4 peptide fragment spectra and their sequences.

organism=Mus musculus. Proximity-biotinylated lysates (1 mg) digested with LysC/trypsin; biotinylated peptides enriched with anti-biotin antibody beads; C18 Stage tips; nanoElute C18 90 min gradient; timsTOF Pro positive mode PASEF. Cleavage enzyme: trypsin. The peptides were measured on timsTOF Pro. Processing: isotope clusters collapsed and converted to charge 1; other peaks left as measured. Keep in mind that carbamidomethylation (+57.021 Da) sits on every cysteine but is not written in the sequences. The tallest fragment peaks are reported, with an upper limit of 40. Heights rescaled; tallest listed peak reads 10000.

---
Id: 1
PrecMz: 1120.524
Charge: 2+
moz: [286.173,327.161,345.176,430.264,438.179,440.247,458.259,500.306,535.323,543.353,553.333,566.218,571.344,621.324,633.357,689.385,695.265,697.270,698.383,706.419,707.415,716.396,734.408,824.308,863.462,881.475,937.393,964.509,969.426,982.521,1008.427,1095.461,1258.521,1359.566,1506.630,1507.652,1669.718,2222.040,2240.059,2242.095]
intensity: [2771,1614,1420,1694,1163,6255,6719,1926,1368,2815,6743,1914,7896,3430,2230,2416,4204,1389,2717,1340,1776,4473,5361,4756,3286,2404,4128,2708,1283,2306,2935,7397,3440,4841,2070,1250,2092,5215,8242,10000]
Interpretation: LATTALYFTYSALEEEM(+15.99)DR (prob. 99%)
Source protein: Heme oxygenase 2 (Hmox2, O70252) | Species: Mus musculus | Observed mass: 2239.033 Da | Residues the ladder does not order: L1-T3, T4-A5, E16-R19
Labelled peaks: 571.344 [b6] | 1095.461 [y9] | 553.333 [b6-H2O] | 458.259 [b5] | 440.247 [b5-H2O] | 734.408 [b7] | 1359.566 [y11] | 824.308 [y6] | 716.396 [b7-H2O] | 695.265 [y5] | 937.393 [y7] | 1258.521 [y10] | 863.462 [b8-H2O] | 1008.427 [y8] | 286.173 [b3] | 964.509 [b9-H2O] | 881.475 [b8] | 982.521 [b9] | 1669.718 [y13] | 1506.630 [y12] | 566.218 [y4] | 430.264 [a5] | 345.176 [int(ATTA)] | 969.426 [y16-NH3(2+)]

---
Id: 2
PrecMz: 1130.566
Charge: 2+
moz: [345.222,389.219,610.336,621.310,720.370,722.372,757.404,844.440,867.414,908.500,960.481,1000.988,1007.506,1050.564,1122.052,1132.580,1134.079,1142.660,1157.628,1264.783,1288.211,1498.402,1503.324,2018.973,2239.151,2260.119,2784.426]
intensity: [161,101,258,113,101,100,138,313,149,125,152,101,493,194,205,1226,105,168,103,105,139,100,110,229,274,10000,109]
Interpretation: LQFSYVECLLYSFHQLGR (prob. 90%)
Source protein: Apoptosis inhibitor 5 (Api5, O35841) | Species: Mus musculus | Observed mass: 2259.117 Da | Residues the ladder does not order: L1-Q2, S4-E7, C8-L10, H14-Q15, L16-R18
Labelled peaks: 2260.119 [prec] | 1007.506 [y8] | 844.440 [y7] | 610.336 [y5] | 2018.973 [y16] | 1122.052 [prec-NH3(2+)] | 345.222 [y3] | 867.414 [b7] | 757.404 [y6] | 621.310 [b5-H2O] | 389.219 [b3] | 720.370 [b6-H2O] | 1000.988 [y16-H2O(2+)]

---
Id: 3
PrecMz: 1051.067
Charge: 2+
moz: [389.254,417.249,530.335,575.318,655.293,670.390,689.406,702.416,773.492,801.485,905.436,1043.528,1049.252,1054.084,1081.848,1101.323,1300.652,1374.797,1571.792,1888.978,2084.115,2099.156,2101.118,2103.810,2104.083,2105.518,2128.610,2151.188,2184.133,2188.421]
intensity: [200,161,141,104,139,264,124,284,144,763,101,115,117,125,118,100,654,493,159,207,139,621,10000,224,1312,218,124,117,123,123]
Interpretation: LVGFISAIPANIHIYDTEK (prob. 90%)
Source protein: Glycylpeptide N-tetradecanoyltransferase 1 (Nmt1, O70310) | Species: Mus musculus | Observed mass: 2100.119 Da | Residues the ladder does not order: L1-V2, G3-F4, S6-I8, P9-I12, H13-I14, Y15-K19
Labelled peaks: 2101.118 [prec] | 801.485 [b8] | 1300.652 [y11] | 670.390 [b7-H2O] | 1888.978 [y17] | 389.254 [a4] | 417.249 [b4] | 1571.792 [y14] | 773.492 [a8] | 530.335 [b5] | 655.293 [y5] | 905.436 [y7]

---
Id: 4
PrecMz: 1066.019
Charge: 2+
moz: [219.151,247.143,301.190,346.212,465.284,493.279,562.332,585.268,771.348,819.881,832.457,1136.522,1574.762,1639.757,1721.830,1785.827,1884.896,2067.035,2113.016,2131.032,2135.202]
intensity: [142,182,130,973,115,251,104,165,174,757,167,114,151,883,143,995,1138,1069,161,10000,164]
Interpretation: FVVFPIEYHDIWQM(+15.99)YK (prob. 90%)
Source protein: Ribonucleoside-diphosphate reductase subunit M2 (Rrm2, P11157) | Species: Mus musculus | Observed mass: 2130.023 Da | Residues the ladder does not order: F1-V2, P5-E7, H9-I11, Q13-K16
Labelled peaks: 2131.032 [prec] | 1884.896 [y14] | 1785.827 [y13] | 346.212 [b3] | 819.881 [y12(2+)] | 493.279 [b4] | 247.143 [b2] | 771.348 [y5] | 832.457 [b7] | 585.268 [y4] | 1574.762 [y12-CH4SO] | 1721.830 [y13-CH4SO] | 219.151 [a2] | 465.284 [a4] | 1136.522 [y8]